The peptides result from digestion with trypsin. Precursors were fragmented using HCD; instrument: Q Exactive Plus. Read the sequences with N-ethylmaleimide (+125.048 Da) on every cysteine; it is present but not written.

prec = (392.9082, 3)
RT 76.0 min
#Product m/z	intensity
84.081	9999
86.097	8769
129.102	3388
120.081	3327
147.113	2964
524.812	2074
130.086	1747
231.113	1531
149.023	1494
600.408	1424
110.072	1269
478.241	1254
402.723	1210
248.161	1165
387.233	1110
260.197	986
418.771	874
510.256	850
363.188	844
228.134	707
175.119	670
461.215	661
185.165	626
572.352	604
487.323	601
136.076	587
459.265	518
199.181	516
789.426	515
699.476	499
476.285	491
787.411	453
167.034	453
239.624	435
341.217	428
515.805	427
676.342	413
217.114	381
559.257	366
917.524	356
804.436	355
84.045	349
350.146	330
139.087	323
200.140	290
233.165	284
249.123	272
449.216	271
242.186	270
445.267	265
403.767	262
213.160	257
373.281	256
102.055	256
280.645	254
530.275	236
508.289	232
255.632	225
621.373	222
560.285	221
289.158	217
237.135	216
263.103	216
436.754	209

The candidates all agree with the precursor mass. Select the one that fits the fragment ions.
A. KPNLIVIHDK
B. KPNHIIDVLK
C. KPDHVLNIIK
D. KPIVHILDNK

The answer is C. b and y ions matched in the spectrum: 4 for A, 7 for B, 17 for C and 4 for D.

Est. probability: 0.99
Assignments:
147.113: y1
260.197: y2
373.281: y3
487.323: y4
600.408: y5
699.476: y6
418.771: y7^2
476.285: y8^2
524.812: y9^2
478.241: b4
239.624: b4^2
289.158: b5^2
804.436: b7
402.723: b7^2
917.524: b8
459.265: b8^2
515.805: b9^2
129.102: y1-H2O
130.086: y1-NH3
242.186: y2-H2O
461.215: b4-NH3
231.113: b4-NH3^2
560.285: b5-NH3
280.645: b5-NH3^2
787.411: b7-NH3
387.233: precursor-NH3^3
185.165: internal VL-CO
200.140: internal LN-CO
213.160: internal VL
228.134: internal LN
237.135: internal HV
341.217: internal LNI
350.146: internal PDH
449.216: internal PDHV
676.342: internal PDHVLN
84.081: imm. K-NH3
86.097: imm. L/I
110.072: imm. H